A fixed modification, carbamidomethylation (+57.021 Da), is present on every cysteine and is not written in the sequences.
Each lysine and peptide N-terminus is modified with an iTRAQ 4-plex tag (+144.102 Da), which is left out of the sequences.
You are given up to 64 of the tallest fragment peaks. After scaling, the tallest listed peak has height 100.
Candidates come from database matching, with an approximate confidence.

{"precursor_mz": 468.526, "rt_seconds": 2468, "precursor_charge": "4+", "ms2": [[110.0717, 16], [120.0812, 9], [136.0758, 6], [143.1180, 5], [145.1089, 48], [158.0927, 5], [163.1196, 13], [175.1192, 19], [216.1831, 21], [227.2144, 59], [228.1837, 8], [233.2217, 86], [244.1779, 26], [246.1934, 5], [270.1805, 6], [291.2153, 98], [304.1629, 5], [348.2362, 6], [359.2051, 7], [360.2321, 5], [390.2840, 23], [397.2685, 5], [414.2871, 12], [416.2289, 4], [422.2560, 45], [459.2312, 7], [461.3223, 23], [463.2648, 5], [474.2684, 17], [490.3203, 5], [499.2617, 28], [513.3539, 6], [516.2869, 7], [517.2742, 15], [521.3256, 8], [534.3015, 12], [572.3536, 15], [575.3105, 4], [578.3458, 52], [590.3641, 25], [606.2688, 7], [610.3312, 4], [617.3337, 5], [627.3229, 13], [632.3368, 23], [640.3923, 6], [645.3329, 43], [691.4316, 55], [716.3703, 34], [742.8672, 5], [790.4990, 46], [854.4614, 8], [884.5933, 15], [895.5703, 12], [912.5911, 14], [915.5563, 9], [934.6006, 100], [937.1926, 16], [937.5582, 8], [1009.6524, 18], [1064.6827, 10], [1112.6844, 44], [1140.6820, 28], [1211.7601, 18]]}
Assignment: LRPEKPMVGTGIER
Est. probability: 90%
Molecular formula: C76[13C]6H143N23[15N]2O22S | Explained intensity: 20% | Protein match: DNA-directed RNA polymerase subunit beta (rpoB, Q5F5R5) | Protein positions: 720-733 | Species: Neisseria gonorrhoeae | Precursor neutral mass: 1870.075 Da | Cleavage: one end was not made by the enzyme
Peaks accounted for: 145.11 -> whole tag, 1112.68 -> a7, 1140.68 -> b7, 632.34 -> y6, 175.12 -> y1, 1009.65 -> b6, 474.27 -> y4, 884.59 -> a5, 912.59 -> b5, 895.57 -> b5-NH3, 640.39 -> b4, 397.27 -> b2-NH3, 158.09 -> y1-NH3, 304.16 -> y2, 575.31 -> y5

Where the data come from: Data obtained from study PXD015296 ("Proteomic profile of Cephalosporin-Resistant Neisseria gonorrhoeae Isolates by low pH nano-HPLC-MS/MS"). The biological material was derived from Neisseria gonorrhoeae. Sample details: material: cells; medium: GC agar; time: 20 h growth; extract: whole-cell lysate, tryptic peptides; itraq channels: reference strain ATCC 49226 (114) and three cephalosporin-resistant clinical isolates (115, 116, 117). Digestion was done with trypsin. Spectra from Q Exactive.